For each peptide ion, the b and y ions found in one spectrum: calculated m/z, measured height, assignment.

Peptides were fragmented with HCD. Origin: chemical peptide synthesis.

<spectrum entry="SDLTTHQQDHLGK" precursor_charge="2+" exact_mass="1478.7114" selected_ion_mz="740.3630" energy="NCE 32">
<x>147.113 204.134 316.150 317.218 417.198 454.277 481.744 532.268 569.304 582.257 638.799 639.333 655.305 667.310 696.847 697.363 783.363 825.421 911.422 962.480 1026.449 1063.528 1163.508</x>
<intensity>356 999 539 842 459 621 621 437 308 834 430 800 440 215 219 313 240 664 262 937 953 813 556</intensity>
<label>"y1" "y2" "b3" "y3" "b4" "y4" "y8²⁺" "y9²⁺" "y5" "b10²⁺" "b11²⁺" "y11²⁺" "b6" "b12²⁺" "y12²⁺" "y6" "b7" "y7" "b8" "y8" "b9" "y9" "b10"</label>
</spectrum>

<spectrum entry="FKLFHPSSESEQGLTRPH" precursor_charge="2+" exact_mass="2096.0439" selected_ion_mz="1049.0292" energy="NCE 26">
<x>156.077 253.130 389.255 536.323 673.382 680.384 781.371 808.442 854.906 911.448 922.968 975.495 1024.517 1073.542 1153.560 1327.624 1424.676 1561.735</x>
<intensity>44 181 72 117 999 67 314 43 168 286 177 38 74 41 38 90 945 97</intensity>
<label>"y1" "y2" "b3" "b4" "b5" "y6" "y14²⁺" "y7" "y15²⁺" "y16²⁺" "b16²⁺" "y17²⁺" "y9" "b9" "y10" "y12" "y13" "y14"</label>
</spectrum>

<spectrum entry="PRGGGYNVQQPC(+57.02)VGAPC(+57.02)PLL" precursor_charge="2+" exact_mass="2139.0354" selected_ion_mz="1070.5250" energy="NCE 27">
<x>342.239 599.322 670.359 727.381 771.368 801.400 826.449 899.909 929.459 1004.978 1057.517 1083.533 1413.669 1541.728</x>
<intensity>554 925 166 73 216 92 63 495 158 533 999 671 221 477</intensity>
<label>"y3" "y5" "y6" "y7" "b15²⁺" "b8" "y8" "b17²⁺" "b9" "b19²⁺" "b10" "y10" "b13" "b15"</label>
</spectrum>

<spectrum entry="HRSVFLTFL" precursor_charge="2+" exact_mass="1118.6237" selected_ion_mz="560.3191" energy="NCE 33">
<x>132.102 240.638 279.170 294.167 314.172 370.714 380.218 421.238 480.268 494.772 627.336 740.420 841.468 988.536</x>
<intensity>396 48 932 110 366 433 57 632 165 130 780 934 999 256</intensity>
<label>"y1" "b4²⁺" "y2" "b2" "b5²⁺" "b6²⁺" "y3" "b7²⁺" "b4" "b8²⁺" "b5" "b6" "b7" "b8"</label>
</spectrum>

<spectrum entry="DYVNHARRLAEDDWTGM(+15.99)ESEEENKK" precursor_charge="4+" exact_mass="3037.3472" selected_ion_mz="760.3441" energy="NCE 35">
<x>147.113 275.208 279.098 286.140 378.166 389.251 432.209 518.293 519.246 570.248 647.336 663.339 720.853 776.378 778.366 863.411 871.406 921.930 950.440 992.453 1023.958</x>
<intensity>163 76 59 23 30 111 55 76 37 35 111 92 446 105 999 252 156 73 416 171 60</intensity>
<label>"y1" "y2" "b2" "b7³⁺" "b3" "y3" "y7²⁺" "y4" "b13³⁺" "y9²⁺" "y5" "b11²⁺" "b12²⁺" "y6" "b13²⁺" "y7" "b14²⁺" "b15²⁺" "b16²⁺" "y8" "b17²⁺"</label>
</spectrum>

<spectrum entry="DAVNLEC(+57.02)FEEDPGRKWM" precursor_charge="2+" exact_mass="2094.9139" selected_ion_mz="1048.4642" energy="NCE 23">
<x>286.140 336.138 400.183 464.233 513.267 642.309 774.408 802.340 848.877 880.899 889.435 905.898 949.408 955.432 973.939 990.951 1018.477 1207.494 1294.589 1322.521</x>
<intensity>25 21 57 22 33 70 999 25 24 30 61 109 30 34 225 134 54 44 29 215</intensity>
<label>"b3" "y2" "b4" "y3" "b5" "b6" "y6" "b7" "y13²⁺" "b15²⁺" "y7" "y14²⁺" "b8" "y15²⁺" "b16²⁺" "y16²⁺" "y8" "b10" "y10" "b11"</label>
</spectrum>

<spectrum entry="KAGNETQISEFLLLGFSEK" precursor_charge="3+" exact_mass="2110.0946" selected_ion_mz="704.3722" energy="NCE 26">
<x>147.113 284.142 363.187 397.226 421.722 465.238 500.246 510.256 529.759 567.277 603.293 659.836 680.361 716.378 729.353 772.920 793.445 842.437 906.529 929.469 1053.598 1058.511 1182.641 1205.580 1269.672 1318.664</x>
<intensity>132 101 145 103 44 60 63 184 104 999 231 245 686 179 195 58 545 134 271 67 189 183 99 115 64 81</intensity>
<label>"y1" "y5²⁺" "y3" "y7²⁺" "b8²⁺" "b9²⁺" "b5" "y4" "b10²⁺" "y5" "b11²⁺" "b12²⁺" "y6" "b13²⁺" "b7" "b14²⁺" "y7" "b8" "y8" "b9" "y9" "b10" "y10" "b11" "y11" "b12"</label>
</spectrum>

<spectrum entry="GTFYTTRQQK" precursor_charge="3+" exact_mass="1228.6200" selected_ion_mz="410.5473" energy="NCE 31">
<x>147.113 159.076 330.693 381.217 462.749 536.283 660.379 761.426 924.490</x>
<intensity>465 271 69 465 692 541 448 999 116</intensity>
<label>"y1" "b2" "y5²⁺" "y6²⁺" "y7²⁺" "y8²⁺" "y5" "y6" "y7"</label>
</spectrum>

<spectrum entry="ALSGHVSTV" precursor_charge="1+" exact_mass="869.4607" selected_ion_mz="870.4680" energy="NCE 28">
<x>466.241 542.293 565.309 599.315 652.341 686.347 753.389 799.431</x>
<intensity>618 101 999 69 290 120 153 22</intensity>
<label>"b5" "y5" "b6" "y6" "b7" "y7" "b8" "y8"</label>
</spectrum>

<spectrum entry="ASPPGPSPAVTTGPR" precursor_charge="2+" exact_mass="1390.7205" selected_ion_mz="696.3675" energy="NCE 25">
<x>256.129 329.193 353.182 410.203 430.241 491.769 531.289 568.807 594.288 617.333 630.357 660.849 798.447 861.446 885.479 982.532 1039.553 1136.606 1233.659</x>
<intensity>2 1 2 4 1 1 2 11 2 999 1 11 6 1 1 13 8 38 2</intensity>
<label>"b3" "y3" "b4" "b5" "y4" "y10²⁺" "y5" "y12²⁺" "b7" "y13²⁺" "y6" "y14²⁺" "y8" "b10" "y9" "y10" "y11" "y12" "y13"</label>
</spectrum>

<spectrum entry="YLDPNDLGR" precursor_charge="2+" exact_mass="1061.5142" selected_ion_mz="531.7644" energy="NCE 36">
<x>175.119 232.140 277.155 336.177 345.224 392.182 460.251 574.294 671.347 786.374 899.458</x>
<intensity>107 35 90 71 237 40 47 84 999 222 46</intensity>
<label>"y1" "y2" "b2" "y6²⁺" "y3" "b3" "y4" "y5" "y6" "y7" "y8"</label>
</spectrum>

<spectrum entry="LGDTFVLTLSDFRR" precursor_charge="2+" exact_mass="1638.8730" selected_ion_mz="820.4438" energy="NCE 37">
<x>171.113 175.119 286.140 387.187 447.743 478.288 504.285 534.256 553.819 593.315 627.354 633.324 677.878 680.347 735.391 763.902 793.432 894.479 1007.563 1106.632 1465.769</x>
<intensity>205 999 300 271 82 539 156 267 182 63 155 119 805 72 96 116 56 219 246 115 57</intensity>
<label>"b2" "y1" "b3" "b4" "y7²⁺" "y3" "y8²⁺" "b5" "y9²⁺" "y4" "y10²⁺" "b6" "y11²⁺" "y5" "y12²⁺" "y13²⁺" "y6" "y7" "y8" "y9" "b13"</label>
</spectrum>

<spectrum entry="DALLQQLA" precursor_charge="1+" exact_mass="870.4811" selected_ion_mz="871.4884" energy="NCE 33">
<x>187.071 203.139 300.155 331.198 413.239 459.256 541.298 572.340 669.357 782.441</x>
<intensity>143 157 999 111 454 71 210 21 221 85</intensity>
<label>"b2" "y2" "b3" "y3" "b4" "y4" "b5" "y5" "b6" "b7"</label>
</spectrum>